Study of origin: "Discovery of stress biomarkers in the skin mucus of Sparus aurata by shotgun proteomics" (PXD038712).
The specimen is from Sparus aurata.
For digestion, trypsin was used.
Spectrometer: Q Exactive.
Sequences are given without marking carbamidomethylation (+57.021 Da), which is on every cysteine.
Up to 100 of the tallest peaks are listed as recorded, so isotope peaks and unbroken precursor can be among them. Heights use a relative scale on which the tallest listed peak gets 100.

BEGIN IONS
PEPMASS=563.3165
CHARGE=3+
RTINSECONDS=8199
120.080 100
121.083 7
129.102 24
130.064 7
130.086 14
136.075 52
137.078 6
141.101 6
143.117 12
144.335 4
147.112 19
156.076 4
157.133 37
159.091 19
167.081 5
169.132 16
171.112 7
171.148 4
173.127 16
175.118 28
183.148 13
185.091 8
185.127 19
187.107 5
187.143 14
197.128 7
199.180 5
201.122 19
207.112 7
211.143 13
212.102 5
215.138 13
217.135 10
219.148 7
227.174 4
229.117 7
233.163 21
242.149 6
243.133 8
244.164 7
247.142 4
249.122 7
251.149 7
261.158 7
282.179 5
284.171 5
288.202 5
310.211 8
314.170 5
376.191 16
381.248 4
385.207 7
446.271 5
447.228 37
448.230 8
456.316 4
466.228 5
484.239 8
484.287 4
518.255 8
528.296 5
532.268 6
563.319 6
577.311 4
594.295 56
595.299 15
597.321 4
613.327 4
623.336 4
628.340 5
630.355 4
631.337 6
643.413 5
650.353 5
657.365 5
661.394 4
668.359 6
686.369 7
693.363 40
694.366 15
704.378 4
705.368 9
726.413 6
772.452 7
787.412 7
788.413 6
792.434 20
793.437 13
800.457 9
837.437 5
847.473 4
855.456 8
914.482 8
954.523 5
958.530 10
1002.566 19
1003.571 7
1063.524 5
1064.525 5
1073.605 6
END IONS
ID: ALESTIAPIVVFASNR
How sure: 99%
Mods: none
Molecular formula: C76H126N20O23
Calculated mass: 1686.9305 Da
Protein: RuvB-like helicase (RUVBL1, A0A671W2D9)
Residues: 369-384
Observed mass: 1686.928 Da
Order taken from the database: A1-L2, S4-I6, P8-I9, S14-N15
What each peak is: 120.08 is imm(F); 121.08 is imm(F) isotope; 157.13 is a2; 175.12 is y1; 185.13 is b2; 282.18 is int IAP; 310.21 is int PIV; 314.17 is b3; 376.19 is y3; 381.25 is int APIV; 447.23 is y4; 448.23 is y4 isotope; 484.24 is b5-H2O; 528.30 is y10-H2O^2+; 594.30 is y5; 595.30 is y5 isotope; 597.32 is b6-H2O; 668.36 is b7-H2O; 686.37 is b7; 693.36 is y6; 694.37 is y6 isotope; 792.43 is y7; 793.44 is y7 isotope; 1002.57 is y9; 1003.57 is y9 isotope; 1073.61 is y10